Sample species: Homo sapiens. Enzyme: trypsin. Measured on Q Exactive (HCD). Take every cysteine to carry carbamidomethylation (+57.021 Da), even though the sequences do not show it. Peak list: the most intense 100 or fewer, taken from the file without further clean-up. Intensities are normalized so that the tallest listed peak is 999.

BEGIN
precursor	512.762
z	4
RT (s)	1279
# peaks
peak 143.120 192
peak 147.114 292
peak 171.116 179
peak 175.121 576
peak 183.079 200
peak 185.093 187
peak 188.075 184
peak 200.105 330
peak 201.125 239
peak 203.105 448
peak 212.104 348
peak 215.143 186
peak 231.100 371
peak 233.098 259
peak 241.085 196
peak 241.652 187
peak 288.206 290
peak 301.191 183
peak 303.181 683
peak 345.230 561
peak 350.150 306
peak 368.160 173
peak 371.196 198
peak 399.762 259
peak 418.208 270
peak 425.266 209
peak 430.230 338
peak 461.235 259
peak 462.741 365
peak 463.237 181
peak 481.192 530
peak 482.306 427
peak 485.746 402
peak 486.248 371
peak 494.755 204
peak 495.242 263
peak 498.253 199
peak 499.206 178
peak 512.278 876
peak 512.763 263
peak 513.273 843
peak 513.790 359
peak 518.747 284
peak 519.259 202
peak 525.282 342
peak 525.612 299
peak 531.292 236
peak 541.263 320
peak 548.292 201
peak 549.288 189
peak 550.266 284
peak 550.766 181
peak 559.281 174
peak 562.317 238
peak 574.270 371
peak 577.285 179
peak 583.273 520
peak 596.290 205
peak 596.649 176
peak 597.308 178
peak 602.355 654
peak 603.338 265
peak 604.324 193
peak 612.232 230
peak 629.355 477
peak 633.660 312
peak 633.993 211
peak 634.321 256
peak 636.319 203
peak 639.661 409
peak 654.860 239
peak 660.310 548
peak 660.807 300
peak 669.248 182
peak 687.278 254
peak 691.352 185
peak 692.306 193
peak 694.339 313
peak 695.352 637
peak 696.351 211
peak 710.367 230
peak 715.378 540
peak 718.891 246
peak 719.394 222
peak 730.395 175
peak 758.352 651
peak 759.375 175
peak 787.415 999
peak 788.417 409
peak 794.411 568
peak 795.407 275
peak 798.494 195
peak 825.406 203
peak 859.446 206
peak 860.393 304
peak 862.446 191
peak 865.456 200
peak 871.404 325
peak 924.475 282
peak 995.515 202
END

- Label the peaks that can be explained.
  * 175.121 = y1
* 233.098 = a2
* 303.181 = y3
* 371.196 = ALDA internal
* 418.208 = y4
* 462.741 = y9^2
* 498.253 = y10^2
* 512.763 = parent^4
* 518.747 = b9-NH3^2
* 525.282 = y15^3
* 525.612 = y15^3 M+1
* 531.292 = y5
* 596.649 = y17^3
* 639.661 = y18^3
* 654.860 = y13^2
* 718.891 = y14^2
* 719.394 = y14^2 M+1
* 730.395 = y7
* 759.375 = b14^2
* 787.415 = y8
* 788.417 = y8 M+1
* 924.475 = y9
* 995.515 = y10

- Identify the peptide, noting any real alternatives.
  * MEDVHQTLVAHGQALDAGR	0.99
Probable co-eluting peptide: ETHMMGNEEETEFHGLR (4+), giving b2 231.100, y2 288.206, y3 345.230, b3 368.160, b4 499.206, y5 629.355, y7 859.446